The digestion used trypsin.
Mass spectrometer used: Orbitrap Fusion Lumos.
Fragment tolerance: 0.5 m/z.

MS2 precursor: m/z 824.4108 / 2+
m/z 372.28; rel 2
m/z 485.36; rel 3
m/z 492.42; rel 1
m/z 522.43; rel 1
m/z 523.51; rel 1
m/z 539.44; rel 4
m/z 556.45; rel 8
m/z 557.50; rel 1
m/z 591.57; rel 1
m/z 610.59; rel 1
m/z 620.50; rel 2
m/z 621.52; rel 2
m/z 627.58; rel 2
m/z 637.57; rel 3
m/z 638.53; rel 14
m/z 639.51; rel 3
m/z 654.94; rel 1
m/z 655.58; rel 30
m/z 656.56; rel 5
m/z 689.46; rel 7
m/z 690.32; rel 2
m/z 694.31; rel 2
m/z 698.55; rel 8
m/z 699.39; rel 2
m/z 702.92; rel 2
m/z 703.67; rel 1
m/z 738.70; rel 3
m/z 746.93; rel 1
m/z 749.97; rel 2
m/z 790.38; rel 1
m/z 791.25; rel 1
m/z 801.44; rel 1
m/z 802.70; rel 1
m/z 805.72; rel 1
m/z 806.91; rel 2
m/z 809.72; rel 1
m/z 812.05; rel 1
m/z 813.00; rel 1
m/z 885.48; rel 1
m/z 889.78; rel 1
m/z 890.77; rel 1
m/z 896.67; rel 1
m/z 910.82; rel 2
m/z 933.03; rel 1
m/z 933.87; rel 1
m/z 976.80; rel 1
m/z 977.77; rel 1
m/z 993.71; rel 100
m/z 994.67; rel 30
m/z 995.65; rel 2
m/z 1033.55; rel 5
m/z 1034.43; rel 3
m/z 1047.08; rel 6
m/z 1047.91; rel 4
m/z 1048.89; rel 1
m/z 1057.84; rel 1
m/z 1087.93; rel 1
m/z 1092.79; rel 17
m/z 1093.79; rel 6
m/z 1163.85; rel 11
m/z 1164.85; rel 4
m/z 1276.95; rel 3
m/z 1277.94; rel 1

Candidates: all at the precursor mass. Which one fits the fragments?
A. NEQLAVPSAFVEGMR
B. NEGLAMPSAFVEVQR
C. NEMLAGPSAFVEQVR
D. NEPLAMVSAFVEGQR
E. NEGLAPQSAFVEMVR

Answer: A, NEQLAVPSAFVEGMR.

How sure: 99%
Annotated peaks: 372.28 (b3) | 485.36 (b4) | 539.44 (b5-NH3) | 556.45 (b5) | 557.50 (b5 iso1) | 637.57 (b6-H2O) | 638.53 (b6-NH3) | 639.51 (b6-NH3 iso1) | 655.58 (b6) | 656.56 (b6 iso1) | 738.70 (y6) | 993.71 (y9) | 994.67 (y9 iso1) | 1092.79 (y10) | 1093.79 (y10 iso1) | 1163.85 (y11) | 1164.85 (y11 iso1) | 1276.95 (y12) | 1277.94 (y12 iso1)